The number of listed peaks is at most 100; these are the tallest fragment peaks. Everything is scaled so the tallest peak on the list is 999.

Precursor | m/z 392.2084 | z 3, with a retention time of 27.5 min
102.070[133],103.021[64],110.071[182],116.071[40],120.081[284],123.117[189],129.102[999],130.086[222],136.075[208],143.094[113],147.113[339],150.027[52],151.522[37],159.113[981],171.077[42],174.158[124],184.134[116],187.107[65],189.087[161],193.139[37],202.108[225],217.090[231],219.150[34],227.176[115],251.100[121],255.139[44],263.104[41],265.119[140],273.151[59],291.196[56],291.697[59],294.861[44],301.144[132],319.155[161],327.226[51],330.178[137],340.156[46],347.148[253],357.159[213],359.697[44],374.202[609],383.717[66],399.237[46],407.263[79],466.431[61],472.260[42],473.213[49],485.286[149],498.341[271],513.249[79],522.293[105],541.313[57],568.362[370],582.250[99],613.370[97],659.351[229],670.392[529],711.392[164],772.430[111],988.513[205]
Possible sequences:
1) SVSEIHDFLK (prob. 99%)
Modified residues: none
Precursor error: +0.3 ppm
Matched intensity: 39%
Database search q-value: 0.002
Neutral mass: 1173.603 Da
Termini: one end was not made by the enzyme
Fragment matches:
110.071,immonium H
120.081,immonium F
129.102,y1-H2O
130.086,y1-NH3
147.113,y1
159.113,a2
187.107,b2
330.178,y5 2+
407.263,y3
522.293,y4
659.351,y5
772.430,y6
988.513,y8

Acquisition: Proteins were proteolysed with trypsin.